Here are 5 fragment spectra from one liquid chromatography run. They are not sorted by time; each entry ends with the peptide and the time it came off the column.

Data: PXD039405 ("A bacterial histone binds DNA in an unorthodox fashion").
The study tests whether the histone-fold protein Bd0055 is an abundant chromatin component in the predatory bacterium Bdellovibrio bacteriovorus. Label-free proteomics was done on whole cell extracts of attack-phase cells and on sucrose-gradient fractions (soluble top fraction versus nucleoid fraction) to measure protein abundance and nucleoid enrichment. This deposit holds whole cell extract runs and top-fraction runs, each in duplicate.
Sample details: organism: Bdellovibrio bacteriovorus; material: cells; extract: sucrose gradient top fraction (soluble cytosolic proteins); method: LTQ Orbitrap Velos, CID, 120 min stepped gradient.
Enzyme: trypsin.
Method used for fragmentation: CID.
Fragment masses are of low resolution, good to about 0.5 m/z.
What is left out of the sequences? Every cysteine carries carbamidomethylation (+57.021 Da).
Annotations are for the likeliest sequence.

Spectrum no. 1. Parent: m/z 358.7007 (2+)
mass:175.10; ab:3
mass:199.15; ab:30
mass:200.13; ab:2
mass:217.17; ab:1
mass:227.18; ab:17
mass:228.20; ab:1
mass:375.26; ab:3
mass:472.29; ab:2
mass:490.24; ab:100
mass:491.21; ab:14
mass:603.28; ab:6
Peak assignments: {"199.15": "a2", "227.18": "b2", "472.29": "y5-H2O", "490.24": "y5", "491.21": "y5+i", "603.28": "y6"}
Peptide candidates:
* IIGDGNK | almost certain, 99%
Elution time: 35.4 minutes

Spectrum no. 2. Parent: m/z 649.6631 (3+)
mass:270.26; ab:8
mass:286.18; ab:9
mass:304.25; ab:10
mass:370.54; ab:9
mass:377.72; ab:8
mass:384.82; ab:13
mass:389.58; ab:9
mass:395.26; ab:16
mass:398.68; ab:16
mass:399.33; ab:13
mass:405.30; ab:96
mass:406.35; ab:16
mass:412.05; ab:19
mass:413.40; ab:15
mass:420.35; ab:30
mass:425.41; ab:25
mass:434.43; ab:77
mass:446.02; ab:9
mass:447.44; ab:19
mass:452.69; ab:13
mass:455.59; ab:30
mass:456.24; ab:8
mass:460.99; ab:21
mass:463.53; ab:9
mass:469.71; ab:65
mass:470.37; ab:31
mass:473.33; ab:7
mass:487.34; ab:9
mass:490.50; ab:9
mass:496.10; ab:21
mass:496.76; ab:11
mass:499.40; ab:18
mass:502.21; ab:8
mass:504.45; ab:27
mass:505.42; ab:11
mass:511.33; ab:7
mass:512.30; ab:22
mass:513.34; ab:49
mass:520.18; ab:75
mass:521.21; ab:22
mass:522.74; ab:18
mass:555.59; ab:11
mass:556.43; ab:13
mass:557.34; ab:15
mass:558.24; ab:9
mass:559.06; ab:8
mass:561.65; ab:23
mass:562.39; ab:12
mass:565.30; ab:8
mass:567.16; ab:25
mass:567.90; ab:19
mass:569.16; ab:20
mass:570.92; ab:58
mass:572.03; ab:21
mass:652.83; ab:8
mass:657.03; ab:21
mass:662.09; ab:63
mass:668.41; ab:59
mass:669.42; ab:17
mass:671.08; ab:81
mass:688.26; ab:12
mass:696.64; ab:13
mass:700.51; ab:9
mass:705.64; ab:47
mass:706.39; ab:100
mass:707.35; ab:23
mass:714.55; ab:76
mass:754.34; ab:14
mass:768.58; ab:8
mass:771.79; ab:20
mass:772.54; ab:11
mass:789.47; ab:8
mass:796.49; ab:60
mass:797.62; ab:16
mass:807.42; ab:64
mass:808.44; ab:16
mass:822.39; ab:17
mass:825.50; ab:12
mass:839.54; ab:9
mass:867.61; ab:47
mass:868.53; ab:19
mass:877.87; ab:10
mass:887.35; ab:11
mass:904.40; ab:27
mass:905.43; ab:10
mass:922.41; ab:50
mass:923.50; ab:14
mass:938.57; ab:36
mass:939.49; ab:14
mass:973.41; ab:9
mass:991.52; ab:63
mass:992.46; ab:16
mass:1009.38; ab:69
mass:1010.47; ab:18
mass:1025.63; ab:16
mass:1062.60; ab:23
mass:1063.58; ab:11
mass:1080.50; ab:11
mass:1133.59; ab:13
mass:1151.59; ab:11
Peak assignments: {"270.26": "b2", "286.18": "y2-H2O", "304.25": "y2 or y5²⁺", "399.33": "b3", "405.30": "y3", "406.35": "y3+i", "434.43": "b8²⁺", "469.71": "b9²⁺", "502.21": "y4-H2O", "512.30": "b4", "513.34": "b10²⁺", "520.18": "y4", "521.21": "y4+i", "570.92": "b11²⁺", "668.41": "b6", "669.42": "b6+i", "671.08": "b13²⁺", "706.39": "y6", "707.35": "y6+i", "714.55": "b14²⁺", "789.47": "y7-H2O", "796.49": "b7", "797.62": "b7+i", "807.42": "y7", "808.44": "y7+i", "822.39": "b16²⁺", "839.54": "y16²⁺ or a8", "867.61": "b8", "868.53": "b8+i", "904.40": "y8-H2O", "922.41": "y8", "923.50": "y8+i", "938.57": "b9", "939.49": "b9+i", "1009.38": "y9", "1010.47": "y9+i", "1025.63": "b10", "1080.50": "y10", "1151.59": "y11"}
Peptide candidates:
* LRELGVQAASDTVSDTER | almost certain, 99%
Elution time: 76.4 minutes

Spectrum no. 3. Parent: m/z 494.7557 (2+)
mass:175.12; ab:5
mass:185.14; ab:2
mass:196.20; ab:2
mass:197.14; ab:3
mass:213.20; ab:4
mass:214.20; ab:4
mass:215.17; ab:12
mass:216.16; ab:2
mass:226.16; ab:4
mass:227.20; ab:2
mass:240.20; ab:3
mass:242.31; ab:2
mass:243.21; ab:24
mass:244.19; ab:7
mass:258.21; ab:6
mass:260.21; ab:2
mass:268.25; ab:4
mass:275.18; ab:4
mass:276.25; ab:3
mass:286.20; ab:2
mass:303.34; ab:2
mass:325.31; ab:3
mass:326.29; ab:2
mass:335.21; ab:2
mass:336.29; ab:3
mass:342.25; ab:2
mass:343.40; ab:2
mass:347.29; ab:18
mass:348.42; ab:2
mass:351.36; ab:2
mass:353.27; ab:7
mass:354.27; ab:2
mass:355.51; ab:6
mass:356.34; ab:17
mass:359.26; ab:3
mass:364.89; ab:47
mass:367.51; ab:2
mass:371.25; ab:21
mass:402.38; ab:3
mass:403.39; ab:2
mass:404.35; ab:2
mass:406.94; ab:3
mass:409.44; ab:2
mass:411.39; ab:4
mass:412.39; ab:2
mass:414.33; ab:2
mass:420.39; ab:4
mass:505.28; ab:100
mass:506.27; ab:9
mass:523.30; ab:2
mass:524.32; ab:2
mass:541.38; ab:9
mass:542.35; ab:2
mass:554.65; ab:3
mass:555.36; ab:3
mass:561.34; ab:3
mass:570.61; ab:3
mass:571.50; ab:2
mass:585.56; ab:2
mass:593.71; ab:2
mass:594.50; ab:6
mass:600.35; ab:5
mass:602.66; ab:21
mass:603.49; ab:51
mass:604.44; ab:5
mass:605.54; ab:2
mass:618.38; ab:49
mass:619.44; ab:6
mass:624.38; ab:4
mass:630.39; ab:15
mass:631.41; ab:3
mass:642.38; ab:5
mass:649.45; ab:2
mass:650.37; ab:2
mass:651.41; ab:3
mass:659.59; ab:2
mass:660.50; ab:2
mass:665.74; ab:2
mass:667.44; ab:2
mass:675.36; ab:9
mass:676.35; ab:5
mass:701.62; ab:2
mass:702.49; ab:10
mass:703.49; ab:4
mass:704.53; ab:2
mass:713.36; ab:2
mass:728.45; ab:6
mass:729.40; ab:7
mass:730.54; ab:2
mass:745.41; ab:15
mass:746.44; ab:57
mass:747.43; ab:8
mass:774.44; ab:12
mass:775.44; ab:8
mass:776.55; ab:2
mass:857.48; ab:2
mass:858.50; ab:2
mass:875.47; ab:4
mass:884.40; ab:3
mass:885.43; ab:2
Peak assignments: {"175.12": "y1", "215.17": "a2", "243.21": "b2", "347.29": "y3", "353.27": "b3-H2O", "364.89": "y7-H2O²⁺", "371.25": "b3", "505.28": "y5", "506.27": "y5+i", "524.32": "b5-NH3", "541.38": "b5", "542.35": "b5+i", "600.35": "y6-H2O", "618.38": "y6", "619.44": "y6+i", "624.38": "b6-H2O", "642.38": "b6", "728.45": "y7-H2O", "729.40": "y7-NH3", "730.54": "y7-NH3+i", "746.44": "y7", "747.43": "y7+i", "857.48": "y8-H2O", "875.47": "y8"}
Peptide candidates:
* LEQIGTGDR | almost certain, 99%
Elution time: 43.6 minutes

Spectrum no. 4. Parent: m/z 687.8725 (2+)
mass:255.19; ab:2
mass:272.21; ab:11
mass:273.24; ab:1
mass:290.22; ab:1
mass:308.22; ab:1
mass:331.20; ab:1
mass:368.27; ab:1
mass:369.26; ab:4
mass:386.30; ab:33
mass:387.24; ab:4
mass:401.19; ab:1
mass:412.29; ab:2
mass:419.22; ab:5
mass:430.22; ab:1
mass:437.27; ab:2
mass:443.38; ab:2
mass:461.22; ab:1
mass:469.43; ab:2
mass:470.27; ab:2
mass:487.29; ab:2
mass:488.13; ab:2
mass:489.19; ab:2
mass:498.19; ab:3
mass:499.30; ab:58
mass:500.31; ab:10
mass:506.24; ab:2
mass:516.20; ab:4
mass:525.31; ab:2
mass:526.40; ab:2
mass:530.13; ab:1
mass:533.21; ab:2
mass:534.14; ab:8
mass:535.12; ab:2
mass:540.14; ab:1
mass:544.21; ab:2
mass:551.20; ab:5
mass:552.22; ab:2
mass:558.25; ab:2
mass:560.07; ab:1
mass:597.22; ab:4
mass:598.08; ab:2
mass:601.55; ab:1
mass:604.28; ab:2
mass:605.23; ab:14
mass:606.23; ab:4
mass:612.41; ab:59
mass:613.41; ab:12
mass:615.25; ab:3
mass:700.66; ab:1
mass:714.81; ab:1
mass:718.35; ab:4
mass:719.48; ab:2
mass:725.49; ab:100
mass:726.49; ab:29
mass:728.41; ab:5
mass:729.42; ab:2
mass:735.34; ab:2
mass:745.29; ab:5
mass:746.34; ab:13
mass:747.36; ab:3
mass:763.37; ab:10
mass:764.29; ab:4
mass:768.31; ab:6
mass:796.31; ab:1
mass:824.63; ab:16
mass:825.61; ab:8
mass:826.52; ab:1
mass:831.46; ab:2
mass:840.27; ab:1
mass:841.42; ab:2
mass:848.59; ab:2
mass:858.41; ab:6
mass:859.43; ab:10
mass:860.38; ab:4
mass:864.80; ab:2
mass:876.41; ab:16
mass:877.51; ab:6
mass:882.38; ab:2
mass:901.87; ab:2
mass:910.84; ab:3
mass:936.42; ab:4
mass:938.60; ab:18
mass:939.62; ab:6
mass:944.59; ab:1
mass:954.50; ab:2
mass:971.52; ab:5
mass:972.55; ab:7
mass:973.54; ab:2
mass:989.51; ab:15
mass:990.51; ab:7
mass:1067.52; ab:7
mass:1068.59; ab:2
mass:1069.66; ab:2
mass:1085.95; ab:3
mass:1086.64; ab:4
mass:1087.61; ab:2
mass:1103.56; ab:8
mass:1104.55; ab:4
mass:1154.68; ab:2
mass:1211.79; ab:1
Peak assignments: {"272.21": "y2", "369.26": "y3-NH3", "386.30": "y3", "387.24": "y3+i", "419.22": "b4-H2O", "437.27": "b4", "499.30": "y4", "500.31": "y4+i", "533.21": "b5-H2O", "534.14": "b5-NH3", "535.12": "b5-NH3+i", "551.20": "b5", "552.22": "b5+i", "612.41": "y5", "613.41": "y5+i", "725.49": "y6", "726.49": "y6+i", "735.34": "a7", "745.29": "b7-H2O", "746.34": "b7-NH3", "747.36": "b7-NH3+i", "763.37": "b7", "764.29": "b7+i", "824.63": "y7", "825.61": "y7+i", "858.41": "b8-H2O", "859.43": "b8-NH3", "860.38": "b8-NH3+i", "876.41": "b8", "877.51": "b8+i", "938.60": "y8", "939.62": "y8+i", "971.52": "b9-H2O", "972.55": "b9-NH3", "973.54": "b9-NH3+i", "989.51": "b9", "990.51": "b9+i", "1086.64": "b10-NH3", "1087.61": "b10-NH3+i", "1103.56": "b10", "1104.55": "b10+i"}
Peptide candidates:
* YGSENVLILNPR | almost certain, 99%
Elution time: 100.6 minutes

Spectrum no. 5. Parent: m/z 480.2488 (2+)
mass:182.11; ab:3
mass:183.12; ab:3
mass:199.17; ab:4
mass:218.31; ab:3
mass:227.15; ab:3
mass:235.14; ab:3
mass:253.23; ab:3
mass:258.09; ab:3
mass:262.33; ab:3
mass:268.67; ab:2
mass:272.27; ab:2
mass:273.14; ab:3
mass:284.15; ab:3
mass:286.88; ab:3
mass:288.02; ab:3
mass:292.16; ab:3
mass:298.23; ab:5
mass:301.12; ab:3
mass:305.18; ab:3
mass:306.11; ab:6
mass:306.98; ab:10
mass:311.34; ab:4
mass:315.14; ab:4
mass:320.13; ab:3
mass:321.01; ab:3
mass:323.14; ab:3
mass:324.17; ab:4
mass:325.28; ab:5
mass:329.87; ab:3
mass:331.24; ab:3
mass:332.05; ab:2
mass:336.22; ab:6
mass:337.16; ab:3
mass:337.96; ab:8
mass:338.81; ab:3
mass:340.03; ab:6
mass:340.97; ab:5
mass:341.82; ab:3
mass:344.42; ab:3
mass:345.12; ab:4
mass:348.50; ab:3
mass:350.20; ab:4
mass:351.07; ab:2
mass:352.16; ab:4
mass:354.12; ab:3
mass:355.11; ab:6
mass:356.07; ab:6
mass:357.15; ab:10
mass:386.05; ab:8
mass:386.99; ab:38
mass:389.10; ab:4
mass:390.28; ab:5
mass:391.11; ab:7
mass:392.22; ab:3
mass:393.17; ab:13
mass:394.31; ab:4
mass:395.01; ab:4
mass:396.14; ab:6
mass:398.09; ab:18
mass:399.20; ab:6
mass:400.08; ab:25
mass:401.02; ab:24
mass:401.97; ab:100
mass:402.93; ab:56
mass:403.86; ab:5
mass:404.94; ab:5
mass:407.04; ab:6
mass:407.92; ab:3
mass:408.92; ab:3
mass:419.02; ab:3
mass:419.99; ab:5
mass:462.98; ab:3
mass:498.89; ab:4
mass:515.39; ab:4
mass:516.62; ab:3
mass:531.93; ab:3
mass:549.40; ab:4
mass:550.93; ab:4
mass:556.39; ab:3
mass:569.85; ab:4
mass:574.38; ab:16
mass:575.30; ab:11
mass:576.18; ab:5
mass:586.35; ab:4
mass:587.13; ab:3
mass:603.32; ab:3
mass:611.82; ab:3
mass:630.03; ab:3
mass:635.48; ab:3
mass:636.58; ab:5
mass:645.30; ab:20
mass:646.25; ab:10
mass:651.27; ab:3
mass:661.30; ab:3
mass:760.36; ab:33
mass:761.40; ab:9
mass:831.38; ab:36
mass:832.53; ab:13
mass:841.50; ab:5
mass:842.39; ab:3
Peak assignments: {"182.11": "b2-H2O", "183.12": "b2-NH3", "315.14": "b3", "357.15": "y3-NH3", "393.17": "b8²⁺", "574.38": "y5", "586.35": "b6", "645.30": "y6", "646.25": "y6+i", "760.36": "y7", "761.40": "y7+i", "831.38": "y8", "832.53": "y8+i"}
Peptide candidates:
* KADAEAQAR | almost certain, 99%
Elution time: 19.4 minutes